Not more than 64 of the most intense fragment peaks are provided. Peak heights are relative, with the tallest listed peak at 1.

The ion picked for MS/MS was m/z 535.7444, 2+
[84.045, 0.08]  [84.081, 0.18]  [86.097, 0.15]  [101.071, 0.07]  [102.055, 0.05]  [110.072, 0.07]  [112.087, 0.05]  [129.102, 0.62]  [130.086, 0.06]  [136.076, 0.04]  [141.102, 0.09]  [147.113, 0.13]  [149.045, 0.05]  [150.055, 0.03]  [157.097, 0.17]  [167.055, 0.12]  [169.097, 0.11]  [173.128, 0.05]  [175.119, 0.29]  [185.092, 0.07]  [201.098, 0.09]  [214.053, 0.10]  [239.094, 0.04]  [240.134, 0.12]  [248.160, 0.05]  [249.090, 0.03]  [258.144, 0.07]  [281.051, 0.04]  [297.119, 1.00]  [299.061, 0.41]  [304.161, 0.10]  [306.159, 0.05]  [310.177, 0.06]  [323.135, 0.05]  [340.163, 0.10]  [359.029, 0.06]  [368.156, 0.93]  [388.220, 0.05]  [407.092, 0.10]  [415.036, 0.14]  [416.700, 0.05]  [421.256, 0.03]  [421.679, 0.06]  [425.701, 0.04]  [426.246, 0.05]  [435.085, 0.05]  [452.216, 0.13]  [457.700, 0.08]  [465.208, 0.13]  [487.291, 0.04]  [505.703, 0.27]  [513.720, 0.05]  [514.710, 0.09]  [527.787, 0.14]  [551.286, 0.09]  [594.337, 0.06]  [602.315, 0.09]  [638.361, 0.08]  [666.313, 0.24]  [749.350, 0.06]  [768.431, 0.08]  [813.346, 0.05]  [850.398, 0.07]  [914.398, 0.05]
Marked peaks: 84.081 (imm K-NH3), 129.102 (a2), 130.086 (y1-NH3), 147.113 (y1), 157.097 (b2), 240.134 (b3-H2O), 248.160 (y2), 258.144 (b3), 388.220 (y4-CH4SO), 425.701 (y8-CH4SO²⁺), 452.216 (y4), 457.700 (y8²⁺), 551.286 (y5), 602.315 (y6-CH4SO), 666.313 (y6), 749.350 (y7-CH4SO), 813.346 (y7), 850.398 (y8-CH4SO), 914.398 (y8)
Peptide matches:
* GVTM[Oxidation]DVGM[Oxidation]TK - 0.99
Modifications: oxidation on M4 and oxidation on M8 | Monoisotopic mass: 1069.4784 Da | Error: -3.9 ppm | Bonds covered: 7 of 9 | Precursor neutral mass: 1069.474 Da

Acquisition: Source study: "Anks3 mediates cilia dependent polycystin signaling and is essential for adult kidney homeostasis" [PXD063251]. Derived from Mus musculus. The sample: strain: Pkd1 flox/flox; Pax8rtTA; TetOCre; material: primary kidney cell culture; extract: anti-Anks3 immunoprecipitate, 75 kDa gel band. Digestion was done with trypsin. Instrument used: Q Exactive Plus.